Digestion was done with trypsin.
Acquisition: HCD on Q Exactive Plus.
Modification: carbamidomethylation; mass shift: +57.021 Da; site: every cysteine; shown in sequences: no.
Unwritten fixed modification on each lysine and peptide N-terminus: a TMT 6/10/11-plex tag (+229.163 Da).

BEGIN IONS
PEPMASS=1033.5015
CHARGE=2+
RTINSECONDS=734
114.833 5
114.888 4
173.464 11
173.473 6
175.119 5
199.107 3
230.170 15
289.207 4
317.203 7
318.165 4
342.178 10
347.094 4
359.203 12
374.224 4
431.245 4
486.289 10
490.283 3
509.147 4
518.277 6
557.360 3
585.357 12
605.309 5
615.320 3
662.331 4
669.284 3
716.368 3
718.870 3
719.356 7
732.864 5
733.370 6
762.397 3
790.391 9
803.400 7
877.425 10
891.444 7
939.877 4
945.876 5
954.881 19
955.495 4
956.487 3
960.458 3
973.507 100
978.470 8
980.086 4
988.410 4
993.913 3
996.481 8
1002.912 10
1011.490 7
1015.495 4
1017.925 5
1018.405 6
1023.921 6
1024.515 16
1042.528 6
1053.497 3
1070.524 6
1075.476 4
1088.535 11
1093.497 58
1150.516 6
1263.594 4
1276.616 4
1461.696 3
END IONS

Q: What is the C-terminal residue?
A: R, that is, arginine.

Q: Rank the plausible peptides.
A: SGGSSGGASTN(+0.98)GISTQQPSR
Est. probability: 99%
Close rivals: none close

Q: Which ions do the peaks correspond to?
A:
mz,ion
175.119,y1
230.170,tag ion
289.207,a1
317.203,b1
342.178,y3-NH3
359.203,y3
374.224,b2
431.245,b3
490.283,a4
518.277,b4
605.309,b5
615.320,y5
662.331,b6
716.368,y6
719.356,b7
762.397,a8
790.391,b8
803.400,y7
877.425,b9
955.495,y9-H2O
956.487,y9-NH3
960.458,b10-H2O
973.507,y9
978.470,b10
1070.524,y10-H2O
1075.476,b11-H2O
1088.535,y10
1093.497,b11
1150.516,b12
1263.594,b13
1276.616,y12
1461.696,y15

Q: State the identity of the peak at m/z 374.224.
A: For m/z 374.224, the assignment is b2: the first 2 residues (SG), charge 1+.